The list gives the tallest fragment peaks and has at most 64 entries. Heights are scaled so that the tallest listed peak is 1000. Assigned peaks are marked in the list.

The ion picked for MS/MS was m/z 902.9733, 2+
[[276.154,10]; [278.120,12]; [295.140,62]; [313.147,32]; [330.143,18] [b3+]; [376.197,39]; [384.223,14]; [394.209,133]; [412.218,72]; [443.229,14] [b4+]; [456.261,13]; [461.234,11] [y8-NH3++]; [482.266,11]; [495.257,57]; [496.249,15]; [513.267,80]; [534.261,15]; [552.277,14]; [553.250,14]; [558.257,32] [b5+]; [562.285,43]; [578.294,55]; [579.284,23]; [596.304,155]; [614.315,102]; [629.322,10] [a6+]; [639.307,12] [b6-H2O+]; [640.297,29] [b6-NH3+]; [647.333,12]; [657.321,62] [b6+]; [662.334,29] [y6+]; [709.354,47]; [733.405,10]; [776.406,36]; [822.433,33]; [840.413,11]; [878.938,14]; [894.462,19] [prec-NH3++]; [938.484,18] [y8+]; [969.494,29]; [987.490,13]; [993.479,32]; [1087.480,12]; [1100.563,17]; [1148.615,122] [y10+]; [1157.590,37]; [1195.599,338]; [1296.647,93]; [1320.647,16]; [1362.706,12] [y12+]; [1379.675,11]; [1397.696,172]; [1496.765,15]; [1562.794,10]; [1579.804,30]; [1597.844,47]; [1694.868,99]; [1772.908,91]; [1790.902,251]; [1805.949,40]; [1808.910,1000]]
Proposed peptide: NSQIDVPLYIGSEEIK
P(correct): 85%
Other candidates: other (15%)
Molecular formula: C80H129N19O28 | Mass error: +3.7 ppm | Bond coverage: 6 of 15 | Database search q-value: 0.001 | Protein match: L-glutamate gamma-semialdehyde dehydrogenase (SAMN05444388_101152, A0A1M5FX64) | Protein's organism: Flavobacterium johnsoniae | Observed mass: 1803.932 Da | Specificity: one end was not made by the enzyme | Order taken from the database: N1-Q3, P7-L8, Y9-I10, G11-K16

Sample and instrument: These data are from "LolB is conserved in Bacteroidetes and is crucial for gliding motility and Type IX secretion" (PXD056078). Sample species: Flavobacterium johnsoniae. Protease for the digest: trypsin. MS/MS acquired on timsTOF Pro.